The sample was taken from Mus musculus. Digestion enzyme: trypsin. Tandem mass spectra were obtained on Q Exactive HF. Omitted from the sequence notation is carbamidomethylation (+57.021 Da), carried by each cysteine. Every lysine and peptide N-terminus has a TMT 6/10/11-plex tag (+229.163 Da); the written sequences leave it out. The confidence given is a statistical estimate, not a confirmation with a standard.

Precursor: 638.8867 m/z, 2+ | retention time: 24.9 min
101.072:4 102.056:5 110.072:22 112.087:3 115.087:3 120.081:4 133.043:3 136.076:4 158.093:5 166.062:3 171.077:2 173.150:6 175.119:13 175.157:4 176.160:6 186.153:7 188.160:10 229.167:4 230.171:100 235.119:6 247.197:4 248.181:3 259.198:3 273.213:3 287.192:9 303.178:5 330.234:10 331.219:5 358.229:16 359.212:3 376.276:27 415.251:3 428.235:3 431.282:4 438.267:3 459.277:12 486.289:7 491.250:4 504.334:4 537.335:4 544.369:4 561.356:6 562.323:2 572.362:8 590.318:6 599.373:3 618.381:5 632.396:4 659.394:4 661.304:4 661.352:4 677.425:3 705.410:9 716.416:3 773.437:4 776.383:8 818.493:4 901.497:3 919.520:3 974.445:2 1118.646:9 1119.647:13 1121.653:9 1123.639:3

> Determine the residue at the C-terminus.
K (lysine).

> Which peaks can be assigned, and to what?
mz,ion
376.276,y1 +K
504.334,y2 +Q
561.356,y3 +G
618.381,y4 +G
705.410,y5 +S
818.493,y6 +L
287.192,b1 +G
358.229,b2 +A
459.277,b3 +T
572.362,b4 +L
659.394,b5 +S
716.416,b6 +G
773.437,b7 +G
901.497,b8 +Q
259.198,a1
330.234,a2
431.282,a3
544.369,a4
101.072,Q immonium
230.171,cleaved tag

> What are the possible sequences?
1. GATLSGGQK, probability 0.99

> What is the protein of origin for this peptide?
ATP-binding cassette sub-family C member 4 (Abcc4, E9Q236), residues 532 to 540.

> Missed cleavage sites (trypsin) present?
No missed cleavages.

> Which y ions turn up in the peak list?
y1, y2, y3, y4, y5 and y6.